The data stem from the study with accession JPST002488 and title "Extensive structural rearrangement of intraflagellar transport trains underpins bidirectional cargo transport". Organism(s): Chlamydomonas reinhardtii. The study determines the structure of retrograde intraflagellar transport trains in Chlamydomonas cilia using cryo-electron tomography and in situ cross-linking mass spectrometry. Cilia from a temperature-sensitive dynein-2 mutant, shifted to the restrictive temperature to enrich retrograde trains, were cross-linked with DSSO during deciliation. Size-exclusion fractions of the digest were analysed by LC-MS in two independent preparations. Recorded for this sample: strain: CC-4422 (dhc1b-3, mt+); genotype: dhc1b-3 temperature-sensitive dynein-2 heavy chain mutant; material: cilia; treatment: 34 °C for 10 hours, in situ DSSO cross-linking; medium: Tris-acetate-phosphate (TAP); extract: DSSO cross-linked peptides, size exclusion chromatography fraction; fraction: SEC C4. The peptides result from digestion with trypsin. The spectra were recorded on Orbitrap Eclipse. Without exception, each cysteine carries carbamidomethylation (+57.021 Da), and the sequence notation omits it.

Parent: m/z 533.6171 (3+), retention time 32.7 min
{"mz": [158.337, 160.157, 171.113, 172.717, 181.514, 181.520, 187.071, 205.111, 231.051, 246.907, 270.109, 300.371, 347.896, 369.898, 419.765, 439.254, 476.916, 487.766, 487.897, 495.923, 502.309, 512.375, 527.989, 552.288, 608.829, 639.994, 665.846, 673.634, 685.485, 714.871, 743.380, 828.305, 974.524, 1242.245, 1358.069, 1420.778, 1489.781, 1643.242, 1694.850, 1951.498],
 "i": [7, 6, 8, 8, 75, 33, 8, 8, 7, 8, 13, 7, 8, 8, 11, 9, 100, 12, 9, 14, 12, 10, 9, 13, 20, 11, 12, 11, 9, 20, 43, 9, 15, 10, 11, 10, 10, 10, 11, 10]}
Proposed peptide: LGPDLETEELQAKR
ID confidence: fairly high, 90%
Runners-up: nothing close
PTMs: none | Elemental formula: C68H115N19O25 | Theoretical neutral mass: 1597.8312 Da | Organism: Chlamydomonas reinhardtii | Order not shown by the fragments: P3-D4, T7-L10, Q11-R14
Fragment matches: 502.309 = y(4) | 974.524 = y(8) | 487.766 = y(8)++ | 552.288 = y(9)++ | 608.829 = y(10)++ | 714.871 = y(12)++ | 476.916 = y(12)+++ | 743.380 = y(13)++ | 495.923 = y(13)+++ | 171.113 = b(2) | 270.109 = internal GPD